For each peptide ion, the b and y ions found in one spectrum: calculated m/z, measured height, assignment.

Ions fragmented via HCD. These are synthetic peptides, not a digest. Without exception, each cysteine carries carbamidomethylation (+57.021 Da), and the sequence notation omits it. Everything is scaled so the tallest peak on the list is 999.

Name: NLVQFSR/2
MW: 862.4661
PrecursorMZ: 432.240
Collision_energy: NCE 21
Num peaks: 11
175.119 10 y1
228.134 430 b2
262.151 30 y2
269.143 10 y4^2+
318.677 60 y5^2+
327.203 200 b3
375.219 40 y6^2+
409.219 130 y3
537.278 589 y4
636.346 999 y5
749.430 20 y6

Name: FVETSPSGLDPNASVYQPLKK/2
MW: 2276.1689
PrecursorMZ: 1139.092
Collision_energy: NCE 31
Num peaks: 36
147.113 30 y1
247.144 410 b2
275.208 140 y2
376.187 230 b3
388.292 20 y3
477.234 80 b4
485.345 659 y4
564.266 70 b5
613.403 70 y5
622.854 60 y11^2+
680.367 20 y12^2+
748.351 20 b7
765.420 20 y14^2+
776.466 200 y6
805.373 30 b8
808.936 20 y15^2+
857.462 350 y16^2+
875.535 60 y7
900.978 90 y17^2+
918.457 40 b9
951.502 50 y18^2+
962.567 130 y8
1016.023 40 y19^2+
1033.484 50 b10
1033.604 40 y9
1066.039 10 b20^2+
1147.647 30 y10
1244.700 999 y11
1359.727 210 y12
1472.811 40 y13
1501.717 10 b15
1529.832 80 y14
1616.864 50 y15
1713.917 310 y16
1800.949 40 y17
1901.997 20 y18

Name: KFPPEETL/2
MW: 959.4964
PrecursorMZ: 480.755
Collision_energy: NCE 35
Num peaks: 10
132.102 999 y1
233.150 432 y2
276.171 148 b2
373.223 81 b3
470.276 40 b4
588.288 108 y5
599.319 148 b5
685.340 297 y6
728.361 216 b6
829.409 108 b7

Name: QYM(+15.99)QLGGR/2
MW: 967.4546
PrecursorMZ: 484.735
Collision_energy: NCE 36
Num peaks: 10
175.119 180 y1
232.140 100 y2
289.162 999 y3
292.129 40 b2
339.174 20 y6^2+
402.246 609 y4
439.165 140 b3
530.305 529 y5
677.340 190 y6
840.403 30 y7

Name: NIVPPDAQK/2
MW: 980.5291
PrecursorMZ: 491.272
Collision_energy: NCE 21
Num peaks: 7
228.134 500 b2
327.203 350 b3
328.174 60 y6^2+
377.708 80 y7^2+
558.288 20 y5
655.341 999 y6
754.409 549 y7

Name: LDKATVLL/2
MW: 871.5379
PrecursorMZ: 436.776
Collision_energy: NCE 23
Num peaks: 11
132.102 649 y1
229.118 60 b2
245.186 340 y2
314.687 30 b6^2+
371.229 90 b7^2+
428.250 40 b4
529.298 70 b5
628.366 999 b6
644.434 120 y6
741.451 719 b7
759.461 170 y7

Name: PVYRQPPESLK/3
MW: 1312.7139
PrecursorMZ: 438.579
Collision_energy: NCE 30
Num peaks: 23
147.113 300 y1
197.128 160 b2
258.650 30 b4^2+
260.197 70 y2
287.166 20 y5^2+
322.679 200 b5^2+
335.692 70 y6^2+
347.229 130 y3
360.192 20 b3
371.206 100 b6^2+
419.732 30 b7^2+
476.271 40 y4
484.253 120 b8^2+
516.293 60 b4
527.769 100 b9^2+
559.304 999 y9^2+
573.324 170 y5
608.838 909 y10^2+
644.352 160 b5
670.377 140 y6
741.404 20 b6
967.500 30 b8
1054.532 60 b9

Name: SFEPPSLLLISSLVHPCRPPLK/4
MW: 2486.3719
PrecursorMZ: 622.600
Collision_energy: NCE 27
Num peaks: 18
147.113 60 y1
235.108 370 b2
364.150 120 b3
501.954 60 y13^3+
502.777 70 y8^2+
645.288 70 b6
652.369 220 y11^2+
676.399 100 y18^3+
695.885 999 y12^2+
708.750 749 y19^3+
752.427 859 y13^2+
758.372 320 b7
808.969 599 y14^2+
865.511 160 y15^2+
867.487 150 y7
871.456 310 b8
984.540 160 b9
1014.095 100 y18^2+

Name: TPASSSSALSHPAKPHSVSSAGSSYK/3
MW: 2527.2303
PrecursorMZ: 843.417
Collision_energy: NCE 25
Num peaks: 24
199.108 457 b2
270.145 436 b3
357.177 298 b4
444.209 170 b5
597.791 191 b13^2+
603.791 287 y12^2+
661.839 542 b14^2+
751.884 999 y15^2+
778.894 223 b16^2+
786.363 170 y8
820.413 457 y16^2+
863.929 606 y17^2+
920.471 266 y18^2+
955.990 244 y19^2+
972.463 128 y10
999.506 266 y20^2+
1026.485 372 b11
1043.022 638 y21^2+
1086.538 659 y22^2+
1130.054 840 y23^2+
1165.572 733 y24^2+
1194.575 138 b13
1206.575 510 y12
1322.670 287 b14

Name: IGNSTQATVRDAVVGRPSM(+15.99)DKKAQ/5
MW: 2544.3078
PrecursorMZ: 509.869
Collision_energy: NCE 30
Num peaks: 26
147.076 146 y1
171.113 225 b2
218.114 90 y2
285.156 79 b3
346.208 56 y3
372.188 11 b4
411.552 34 y11^3+
444.575 22 y12^3+
473.235 22 b5
474.303 90 y4
514.778 191 b10^2+
558.630 56 y15^3+
567.290 135 y10^2+
591.653 146 y16^3+
616.824 292 y11^2+
625.335 393 y17^3+
649.014 999 y18^3+
653.002 34 b19^3+
666.359 123 y12^2+
691.701 965 y19^3+
701.877 45 y13^2+
725.383 629 y20^3+
754.394 584 y21^3+
759.391 45 y14^2+
800.420 56 b23^3+
920.451 45 y8